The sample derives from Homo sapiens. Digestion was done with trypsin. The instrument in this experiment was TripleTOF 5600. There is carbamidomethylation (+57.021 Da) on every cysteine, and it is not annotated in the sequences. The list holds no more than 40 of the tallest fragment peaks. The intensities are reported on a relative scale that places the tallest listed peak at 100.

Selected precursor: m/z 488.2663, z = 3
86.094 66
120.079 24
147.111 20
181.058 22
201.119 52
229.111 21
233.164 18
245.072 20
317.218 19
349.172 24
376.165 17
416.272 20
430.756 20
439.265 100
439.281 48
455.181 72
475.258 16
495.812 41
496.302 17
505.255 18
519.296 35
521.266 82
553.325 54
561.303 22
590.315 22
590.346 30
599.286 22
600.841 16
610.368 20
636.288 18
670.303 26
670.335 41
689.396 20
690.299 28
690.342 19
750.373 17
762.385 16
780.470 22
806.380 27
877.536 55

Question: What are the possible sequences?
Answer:
1) EDLDLPNHLVGLK (99%)

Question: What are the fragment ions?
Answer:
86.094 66 imm(L/I)
120.079 24 unassigned
147.111 20 y1
181.058 22 unassigned
201.119 52 unassigned
229.111 21 unassigned
233.164 18 unassigned
245.072 20 b2
317.218 19 y3
349.172 24 unassigned
376.165 17 unassigned
416.272 20 unassigned
430.756 20 y8-NH3^2
439.265 100 y8^2
439.281 48 unassigned
455.181 72 b4-H2O
475.258 16 unassigned
495.812 41 y9^2
496.302 17 unassigned
505.255 18 unassigned
519.296 35 unassigned
521.266 82 unassigned
553.325 54 y10^2
561.303 22 unassigned
590.315 22 unassigned
590.346 30 unassigned
599.286 22 unassigned
600.841 16 unassigned
610.368 20 unassigned
636.288 18 unassigned
670.303 26 unassigned
670.335 41 unassigned
689.396 20 unassigned
690.299 28 unassigned
690.342 19 unassigned
750.373 17 unassigned
762.385 16 unassigned
780.470 22 y7
806.380 27 unassigned
877.536 55 y8